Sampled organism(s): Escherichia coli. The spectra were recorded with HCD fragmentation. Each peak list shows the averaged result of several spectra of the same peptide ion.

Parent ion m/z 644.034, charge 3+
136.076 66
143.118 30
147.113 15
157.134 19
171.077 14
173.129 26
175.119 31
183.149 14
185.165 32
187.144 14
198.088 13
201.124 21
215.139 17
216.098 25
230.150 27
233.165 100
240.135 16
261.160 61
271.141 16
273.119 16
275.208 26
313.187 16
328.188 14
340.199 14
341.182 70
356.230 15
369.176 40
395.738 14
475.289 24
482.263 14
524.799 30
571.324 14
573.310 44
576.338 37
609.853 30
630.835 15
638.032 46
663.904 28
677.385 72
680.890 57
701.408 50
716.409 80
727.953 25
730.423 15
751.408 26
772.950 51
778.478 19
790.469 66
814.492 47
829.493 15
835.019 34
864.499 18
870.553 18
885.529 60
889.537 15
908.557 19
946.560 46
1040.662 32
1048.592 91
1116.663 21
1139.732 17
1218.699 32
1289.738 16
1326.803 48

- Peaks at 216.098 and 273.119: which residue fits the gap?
  Spacing 57.021 -> glycine (G), residue mass 57.021.

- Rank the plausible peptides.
  QSGILAAAGIYALKNNVAR [0.99]

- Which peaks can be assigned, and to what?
  imm(Y) 136.076
y1 175.119
b2-18 198.088
b2 216.098
internal-AAAG 271.141
b3 273.119
internal-AAGI 313.187
internal-LKN 356.230
b4-17 369.176
b5-17 482.263
y9^2+ 524.799
y5 573.310
y11^2+ 609.853
p-18^3+ 638.032
y13^2+ 680.890
y6 701.408
y14^2+ 716.409
b9-18 751.408
y15^2+ 772.950
y7 814.492
y16^2+ 829.493
b10-18 864.499
y8 885.529
y9 1048.592
y11 1218.699
y12 1289.738

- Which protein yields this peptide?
  Low specificity L-threonine aldolase (ltaE, P75823), residues 230 to 248.

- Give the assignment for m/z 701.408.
  Ion y6 is the peak at m/z 701.408: the last 6 residues (KNNVAR), charge 1+.

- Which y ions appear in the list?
  y1, y5, y6, y7, y8, y9, y11, y12, y13, y14, y15 and y16.

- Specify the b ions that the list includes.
  b2 and b3.